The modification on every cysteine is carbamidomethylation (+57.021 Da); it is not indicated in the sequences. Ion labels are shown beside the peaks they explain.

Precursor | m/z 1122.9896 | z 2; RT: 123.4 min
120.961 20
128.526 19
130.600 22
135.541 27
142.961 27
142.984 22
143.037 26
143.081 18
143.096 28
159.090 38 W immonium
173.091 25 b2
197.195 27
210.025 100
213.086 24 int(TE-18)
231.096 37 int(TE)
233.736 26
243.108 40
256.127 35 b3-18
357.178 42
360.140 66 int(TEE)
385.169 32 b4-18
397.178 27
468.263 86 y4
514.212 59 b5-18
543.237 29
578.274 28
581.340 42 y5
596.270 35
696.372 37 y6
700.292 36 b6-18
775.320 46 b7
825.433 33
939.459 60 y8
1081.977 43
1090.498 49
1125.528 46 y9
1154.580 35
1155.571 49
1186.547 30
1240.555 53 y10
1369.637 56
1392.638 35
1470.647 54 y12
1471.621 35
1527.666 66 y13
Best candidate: TATEEWGTEDWNEDLSETK[Label:2H(4)] [99%]
Theoretical neutral mass: 2243.9644 Da; Error: +0.1 ppm; Intensity explained: 47%; Bond coverage: 9 of 18; Source protein: Ubiquitin-associated protein 2-like (UBAP2L, Q14157); Protein positions: 239-257; Taxon: Homo sapiens; Order not shown by the fragments: T1-A2, T3-W6, T8-E9, N12-E13, S16-K19

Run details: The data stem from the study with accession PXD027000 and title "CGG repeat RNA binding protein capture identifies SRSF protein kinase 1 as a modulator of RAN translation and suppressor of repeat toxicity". The sample derives from Homo sapiens. The sample: strain: HEK293T; material: cells; extract: FLAG pull-down of PP7-tagged RNA. Proteins were proteolysed with trypsin. The instrument was Orbitrap Fusion, and the fragmentation method was HCD.